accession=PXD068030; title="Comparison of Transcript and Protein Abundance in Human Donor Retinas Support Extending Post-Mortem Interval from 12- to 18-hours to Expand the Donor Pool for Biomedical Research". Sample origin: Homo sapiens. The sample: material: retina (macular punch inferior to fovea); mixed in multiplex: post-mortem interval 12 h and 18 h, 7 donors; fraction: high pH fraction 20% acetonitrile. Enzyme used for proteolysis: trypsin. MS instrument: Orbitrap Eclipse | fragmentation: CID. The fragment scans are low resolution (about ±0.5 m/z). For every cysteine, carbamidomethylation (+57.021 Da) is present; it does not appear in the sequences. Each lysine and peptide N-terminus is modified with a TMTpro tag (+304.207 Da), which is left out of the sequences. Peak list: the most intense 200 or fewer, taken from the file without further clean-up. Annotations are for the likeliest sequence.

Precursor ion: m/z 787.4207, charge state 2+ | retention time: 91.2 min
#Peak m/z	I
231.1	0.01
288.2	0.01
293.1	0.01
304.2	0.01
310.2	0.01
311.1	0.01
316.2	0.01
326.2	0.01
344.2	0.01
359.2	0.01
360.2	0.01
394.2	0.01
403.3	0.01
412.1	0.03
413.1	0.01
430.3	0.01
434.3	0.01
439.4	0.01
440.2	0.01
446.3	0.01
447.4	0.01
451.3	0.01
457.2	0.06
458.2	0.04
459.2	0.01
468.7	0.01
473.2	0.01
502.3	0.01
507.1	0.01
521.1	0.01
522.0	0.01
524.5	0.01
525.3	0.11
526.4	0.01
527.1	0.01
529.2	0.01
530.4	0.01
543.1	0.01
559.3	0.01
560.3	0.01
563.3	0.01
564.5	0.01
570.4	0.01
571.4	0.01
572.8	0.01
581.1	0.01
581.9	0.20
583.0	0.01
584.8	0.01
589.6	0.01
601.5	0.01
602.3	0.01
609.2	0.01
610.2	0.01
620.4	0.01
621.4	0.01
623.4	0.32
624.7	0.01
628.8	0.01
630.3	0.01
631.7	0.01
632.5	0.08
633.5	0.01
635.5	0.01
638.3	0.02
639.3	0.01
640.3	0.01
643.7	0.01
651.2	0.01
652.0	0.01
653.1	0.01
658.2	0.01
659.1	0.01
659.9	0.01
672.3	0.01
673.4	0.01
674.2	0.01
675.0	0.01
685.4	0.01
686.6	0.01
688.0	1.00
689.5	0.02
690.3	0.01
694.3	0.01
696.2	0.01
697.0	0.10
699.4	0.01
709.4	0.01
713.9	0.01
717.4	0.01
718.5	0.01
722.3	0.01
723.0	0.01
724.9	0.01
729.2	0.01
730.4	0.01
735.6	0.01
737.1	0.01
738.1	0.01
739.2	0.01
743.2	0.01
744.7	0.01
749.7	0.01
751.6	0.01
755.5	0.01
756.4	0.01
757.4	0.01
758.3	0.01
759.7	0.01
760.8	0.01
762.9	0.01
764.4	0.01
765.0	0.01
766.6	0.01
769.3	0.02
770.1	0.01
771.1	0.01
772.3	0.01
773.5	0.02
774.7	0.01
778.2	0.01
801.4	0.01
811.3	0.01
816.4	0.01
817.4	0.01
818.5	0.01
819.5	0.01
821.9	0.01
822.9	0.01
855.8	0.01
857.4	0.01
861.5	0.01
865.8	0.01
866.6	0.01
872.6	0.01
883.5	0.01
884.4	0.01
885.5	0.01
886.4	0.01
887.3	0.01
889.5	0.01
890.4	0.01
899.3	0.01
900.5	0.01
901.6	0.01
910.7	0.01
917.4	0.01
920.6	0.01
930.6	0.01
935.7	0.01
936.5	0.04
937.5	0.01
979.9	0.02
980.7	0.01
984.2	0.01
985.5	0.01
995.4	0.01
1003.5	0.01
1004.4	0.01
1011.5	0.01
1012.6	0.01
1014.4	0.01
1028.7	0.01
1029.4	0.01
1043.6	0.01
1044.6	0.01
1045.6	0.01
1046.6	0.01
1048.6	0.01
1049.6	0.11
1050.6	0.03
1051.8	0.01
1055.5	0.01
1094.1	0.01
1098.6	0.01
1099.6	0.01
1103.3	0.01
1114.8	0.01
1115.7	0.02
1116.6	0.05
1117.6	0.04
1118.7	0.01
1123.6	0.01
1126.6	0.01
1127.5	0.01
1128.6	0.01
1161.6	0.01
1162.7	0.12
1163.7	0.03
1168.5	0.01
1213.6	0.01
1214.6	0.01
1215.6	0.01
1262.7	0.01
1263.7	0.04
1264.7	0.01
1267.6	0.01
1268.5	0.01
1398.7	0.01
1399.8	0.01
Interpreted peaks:
m/z 412.1: y3
m/z 525.3: y4
m/z 936.5: b5
m/z 1049.6: b6
m/z 1162.7: b7
m/z 1263.7: b8
m/z 632.5: a3
m/z 413.1: y3 M+1
m/z 526.4: y4 M+1
m/z 937.5: b5 M+1
m/z 1050.6: b6 M+1
m/z 1163.7: b7 M+1
m/z 1264.7: b8 M+1
Best hit: EEPIYIITEY, 99%
PTMs: only the fixed ones; Elemental formula: C68[13C]7H113N11[15N]2O23; Theoretical neutral mass: 1572.8248 Da; Precursor mass error: +1.3 ppm; Bond coverage: 4 of 9; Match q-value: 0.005; From protein: Tyrosine-protein kinase Lyn (LYN, P07948); Residues: 312-321; Protein's organism: Homo sapiens; Measured neutral mass: 1572.827 Da; Termini: one end was not made by the enzyme